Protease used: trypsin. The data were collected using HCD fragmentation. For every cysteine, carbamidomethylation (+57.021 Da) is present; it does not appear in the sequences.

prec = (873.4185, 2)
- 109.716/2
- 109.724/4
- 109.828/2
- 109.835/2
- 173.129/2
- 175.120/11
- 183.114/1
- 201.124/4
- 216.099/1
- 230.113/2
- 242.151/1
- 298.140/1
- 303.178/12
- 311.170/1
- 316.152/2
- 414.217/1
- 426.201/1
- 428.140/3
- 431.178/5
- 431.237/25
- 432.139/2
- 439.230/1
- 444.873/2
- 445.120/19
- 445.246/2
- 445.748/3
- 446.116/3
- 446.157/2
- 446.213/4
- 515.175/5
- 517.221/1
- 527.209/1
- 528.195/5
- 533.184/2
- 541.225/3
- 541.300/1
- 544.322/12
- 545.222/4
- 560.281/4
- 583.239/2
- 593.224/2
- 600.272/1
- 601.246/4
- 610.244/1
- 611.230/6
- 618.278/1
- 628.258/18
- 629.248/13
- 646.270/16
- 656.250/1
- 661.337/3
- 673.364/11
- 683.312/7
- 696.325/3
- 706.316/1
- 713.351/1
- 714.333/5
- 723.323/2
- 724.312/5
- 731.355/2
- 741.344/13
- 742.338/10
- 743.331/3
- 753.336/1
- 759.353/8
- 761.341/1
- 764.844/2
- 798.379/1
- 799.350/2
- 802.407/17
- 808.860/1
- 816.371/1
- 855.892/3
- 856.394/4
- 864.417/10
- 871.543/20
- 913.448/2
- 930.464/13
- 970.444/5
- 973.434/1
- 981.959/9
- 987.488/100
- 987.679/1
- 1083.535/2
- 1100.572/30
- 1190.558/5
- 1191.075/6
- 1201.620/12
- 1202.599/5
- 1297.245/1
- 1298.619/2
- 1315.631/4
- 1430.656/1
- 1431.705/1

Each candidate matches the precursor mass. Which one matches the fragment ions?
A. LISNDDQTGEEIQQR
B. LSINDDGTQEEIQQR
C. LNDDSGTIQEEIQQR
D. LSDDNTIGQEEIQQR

Candidate D. Match counts for b and y ions: 6 for A, 9 for B, 10 for C and 17 for D.

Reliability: 99%
Ion assignments:
* 175.120 = y1
* 303.178 = y2
* 431.237 = y3
* 544.322 = y4
* 673.364 = y5
* 802.407 = y6
* 930.464 = y7
* 987.488 = y8
* 1100.572 = y9
* 1201.620 = y10
* 201.124 = b2
* 316.152 = b3
* 431.178 = b4
* 545.222 = b5
* 646.270 = b6
* 759.353 = b7
* 816.371 = b8
* 913.448 = y7-NH3
* 764.844 = y13-NH3++
* 183.114 = b2-H2O
* 298.140 = b3-H2O
* 527.209 = b5-H2O
* 528.195 = b5-NH3
* 628.258 = b6-H2O
* 629.248 = b6-NH3
* 741.344 = b7-H2O
* 799.350 = b8-NH3
* 173.129 = a2
* 618.278 = a6
* 731.355 = a7
* 864.417 = prec-H2O++
* 216.099 = int. NT
* 242.151 = int. IQ
* 432.139 = int. SDDN